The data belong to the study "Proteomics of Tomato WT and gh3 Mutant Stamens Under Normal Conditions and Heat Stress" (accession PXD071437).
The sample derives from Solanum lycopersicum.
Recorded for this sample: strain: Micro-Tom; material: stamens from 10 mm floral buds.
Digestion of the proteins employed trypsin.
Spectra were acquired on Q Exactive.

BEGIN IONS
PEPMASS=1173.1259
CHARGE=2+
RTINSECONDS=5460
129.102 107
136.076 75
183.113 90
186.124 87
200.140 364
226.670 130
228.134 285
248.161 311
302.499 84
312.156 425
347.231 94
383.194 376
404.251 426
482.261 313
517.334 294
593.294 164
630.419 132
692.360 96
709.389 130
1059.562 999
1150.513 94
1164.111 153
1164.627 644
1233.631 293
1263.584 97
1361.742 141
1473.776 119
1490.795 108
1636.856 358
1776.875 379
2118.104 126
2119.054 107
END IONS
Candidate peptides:
#1 QVPVDAVFQKDEMIDIIGVTK, 0.90
Modified residues: none
Elemental formula: C105H173N25O33S
Monoisotopic mass: 2344.2348 Da
Error: +1.0 ppm
Cleavages seen: 9 of 20
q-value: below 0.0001
Observed mass: 2344.237 Da
Fragment annotation:
y_19 2+	1059.562
y_4	404.251
PVD internal	312.156
PVDA internal	383.194
a_2	200.140
y_14	1636.856
PVDAV internal	482.261
y_2	248.161
y_5	517.334
y_11	1233.631
b_2	228.134
b_6-NH3	593.294
precursor-H2O 2+	1164.111
y_12	1361.742
y_6	630.419
b_7	709.389
y_19	2118.104
y_1-H2O	129.102
b_7-NH3	692.360
y_3	347.231